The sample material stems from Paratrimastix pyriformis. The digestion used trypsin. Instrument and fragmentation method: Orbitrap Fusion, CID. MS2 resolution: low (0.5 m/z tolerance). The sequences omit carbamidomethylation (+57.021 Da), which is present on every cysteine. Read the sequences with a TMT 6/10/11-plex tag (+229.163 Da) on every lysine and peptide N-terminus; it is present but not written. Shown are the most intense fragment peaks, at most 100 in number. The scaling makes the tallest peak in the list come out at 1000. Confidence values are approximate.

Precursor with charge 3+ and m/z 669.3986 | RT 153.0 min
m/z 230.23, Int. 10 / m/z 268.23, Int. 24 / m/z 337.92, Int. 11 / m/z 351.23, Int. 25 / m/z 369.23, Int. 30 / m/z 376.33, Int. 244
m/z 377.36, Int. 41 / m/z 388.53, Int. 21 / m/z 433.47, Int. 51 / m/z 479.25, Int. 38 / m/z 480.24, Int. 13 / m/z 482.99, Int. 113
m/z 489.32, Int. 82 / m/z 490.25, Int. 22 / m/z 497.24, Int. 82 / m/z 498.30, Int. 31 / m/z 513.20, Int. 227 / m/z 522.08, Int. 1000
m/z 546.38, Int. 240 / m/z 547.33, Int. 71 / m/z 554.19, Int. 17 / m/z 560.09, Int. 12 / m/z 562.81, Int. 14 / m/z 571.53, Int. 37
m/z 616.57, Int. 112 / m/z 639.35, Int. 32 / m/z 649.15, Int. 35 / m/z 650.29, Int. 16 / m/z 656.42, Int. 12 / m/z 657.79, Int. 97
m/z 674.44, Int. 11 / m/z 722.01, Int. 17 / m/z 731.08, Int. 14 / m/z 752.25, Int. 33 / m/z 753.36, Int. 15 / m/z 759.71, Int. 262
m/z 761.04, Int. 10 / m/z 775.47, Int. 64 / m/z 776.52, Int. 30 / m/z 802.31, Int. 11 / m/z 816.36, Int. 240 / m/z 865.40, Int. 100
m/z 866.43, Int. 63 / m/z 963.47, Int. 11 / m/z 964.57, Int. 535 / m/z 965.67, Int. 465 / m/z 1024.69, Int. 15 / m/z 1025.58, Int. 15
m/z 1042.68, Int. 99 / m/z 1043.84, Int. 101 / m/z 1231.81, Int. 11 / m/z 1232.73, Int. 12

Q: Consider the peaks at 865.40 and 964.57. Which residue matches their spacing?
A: Measured gap 99.17 versus residue mass 99.07: a match to valine (V).

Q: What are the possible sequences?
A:
- YMDLLVPGLTQGLK: 0.99

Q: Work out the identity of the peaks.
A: 376.33 = y1, 489.32 = y2, 546.38 = y3, 674.44 = y4, 775.47 = y5, 388.53 = y5++, 1042.68 = y8, 522.08 = y8++, 571.53 = y9++, 639.35 = b3, 752.25 = b4, 865.40 = b5, 964.57 = b6, 482.99 = b6++, 616.57 = b9++, 759.71 = b12++, 816.36 = b13++, 657.79 = b10-H2O++, 513.20 = y8-H2O++ or y8-NH3++, 377.36 = y1 M+1, 490.25 = y2 M+1, 547.33 = y3 M+1, 753.36 = b4 M+1, 776.52 = y5 M+1, 866.43 = b5 M+1

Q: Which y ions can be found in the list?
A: y1, y2, y3, y4, y5, y8 and y9.

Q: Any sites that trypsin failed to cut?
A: Zero.